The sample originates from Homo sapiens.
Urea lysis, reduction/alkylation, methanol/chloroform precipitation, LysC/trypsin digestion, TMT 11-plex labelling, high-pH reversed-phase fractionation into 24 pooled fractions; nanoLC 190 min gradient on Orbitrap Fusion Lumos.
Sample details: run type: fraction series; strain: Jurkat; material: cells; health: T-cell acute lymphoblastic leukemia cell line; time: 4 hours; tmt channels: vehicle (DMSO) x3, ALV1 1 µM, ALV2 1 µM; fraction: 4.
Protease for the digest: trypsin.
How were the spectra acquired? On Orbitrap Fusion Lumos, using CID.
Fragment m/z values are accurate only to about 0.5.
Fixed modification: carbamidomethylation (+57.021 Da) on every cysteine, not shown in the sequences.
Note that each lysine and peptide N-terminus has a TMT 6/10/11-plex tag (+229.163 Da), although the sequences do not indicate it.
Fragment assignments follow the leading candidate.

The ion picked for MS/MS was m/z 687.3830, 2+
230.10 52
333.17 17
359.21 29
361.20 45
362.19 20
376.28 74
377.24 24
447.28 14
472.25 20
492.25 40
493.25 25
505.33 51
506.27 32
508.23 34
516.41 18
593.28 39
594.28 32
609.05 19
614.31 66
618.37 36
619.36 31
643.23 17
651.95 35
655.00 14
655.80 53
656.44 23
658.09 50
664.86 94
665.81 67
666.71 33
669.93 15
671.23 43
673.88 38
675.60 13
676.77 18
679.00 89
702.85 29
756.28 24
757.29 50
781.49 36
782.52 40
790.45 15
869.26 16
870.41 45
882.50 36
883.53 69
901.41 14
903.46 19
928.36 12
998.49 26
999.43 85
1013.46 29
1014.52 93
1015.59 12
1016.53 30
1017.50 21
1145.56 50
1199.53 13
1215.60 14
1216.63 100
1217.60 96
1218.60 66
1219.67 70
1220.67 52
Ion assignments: 376.28 -> y(1), 505.33 -> y(2), 361.20 -> b(1), 492.25 -> b(2), 593.28 -> b(3), 882.50 -> y(5), 618.37 -> y(3), 781.49 -> y(4), 1013.46 -> y(6), 359.21 -> y(1)-NH3, 998.49 -> b(6), 756.28 -> b(4), 377.24 -> y(1) M+1, 333.17 -> a(1)
Peptide candidates:
1. MMTYIEK (0.99)
Matched intensity: 20%
Backbone bonds with an ion: 6 of 6
Source protein: Transformation/transcription domain-associated protein (TRRAP, Q9Y4A5)
Observed mass: 1372.751 Da
Order not shown by the fragments: none